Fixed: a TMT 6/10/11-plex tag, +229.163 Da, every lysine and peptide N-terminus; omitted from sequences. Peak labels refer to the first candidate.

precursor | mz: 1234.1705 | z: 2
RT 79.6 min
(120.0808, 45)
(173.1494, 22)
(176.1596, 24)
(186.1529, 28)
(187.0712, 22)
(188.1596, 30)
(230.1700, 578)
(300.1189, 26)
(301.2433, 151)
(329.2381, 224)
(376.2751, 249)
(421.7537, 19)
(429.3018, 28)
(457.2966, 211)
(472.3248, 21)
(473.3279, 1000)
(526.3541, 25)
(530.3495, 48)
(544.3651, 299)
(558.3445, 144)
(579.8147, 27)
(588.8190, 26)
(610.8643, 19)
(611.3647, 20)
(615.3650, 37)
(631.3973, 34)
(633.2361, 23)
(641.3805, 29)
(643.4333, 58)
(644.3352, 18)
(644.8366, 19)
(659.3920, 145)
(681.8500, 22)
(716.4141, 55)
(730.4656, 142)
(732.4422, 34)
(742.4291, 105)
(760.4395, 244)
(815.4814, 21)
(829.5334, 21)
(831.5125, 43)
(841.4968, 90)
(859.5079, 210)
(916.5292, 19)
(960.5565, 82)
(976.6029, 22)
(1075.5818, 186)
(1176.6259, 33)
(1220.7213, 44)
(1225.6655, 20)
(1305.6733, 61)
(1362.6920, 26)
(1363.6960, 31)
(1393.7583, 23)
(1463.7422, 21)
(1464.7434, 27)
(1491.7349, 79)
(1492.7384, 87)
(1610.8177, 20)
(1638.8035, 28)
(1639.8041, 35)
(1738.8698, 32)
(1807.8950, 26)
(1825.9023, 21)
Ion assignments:
473.33 → y2
230.17 → tag ion
544.37 → y3
376.28 → y1
760.44 → b5
329.24 → b1
457.30 → b2
859.51 → b6
1075.58 → b8
301.24 → a1
659.39 → b4
558.34 → b3
730.47 → y5
742.43 → b5-H2O
841.50 → b6-H2O
1492.74 → b12 isotope
960.56 → b7
1491.73 → b12
1305.67 → b10
643.43 → y4
530.35 → a3
120.08 → imm F
831.51 → a6
1639.80 → b13 isotope
732.44 → a5
631.40 → a4
1176.63 → b9
1363.70 → b11 isotope
641.38 → b4-H2O
429.30 → a2
1638.80 → b13
1464.74 → a12 isotope
1362.69 → b11
526.35 → y3-H2O
187.07 → internal-EG
976.60 → y7
829.53 → y6
1463.74 → a12
1610.82 → a13
1225.67 → prec-NH3 2+
Possible identities:
1. VQTTTVTDTEGEFVSVAPK (very strong, 99%)
Modified residues: only the fixed ones | Calculated mass: 2466.3259 Da | Error: +0.2 ppm | Matched intensity: 89% | Cleavages seen: 18 of 18 | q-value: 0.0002 | Protein match: Titin (sls, Q9I7U4) | Protein positions: 8157-8175 | Species: Drosophila melanogaster | Residues the ladder does not order: none

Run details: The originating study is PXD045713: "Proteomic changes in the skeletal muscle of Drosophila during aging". The analysed material came from Drosophila melanogaster. Recorded for this sample: run type: fraction series; strain: w1118; material: thorax (skeletal muscle), male; mixed conditions: age 1 week and 8 weeks; fraction: 12. Protease: trypsin. Instrument: Orbitrap Fusion; fragmentation: HCD.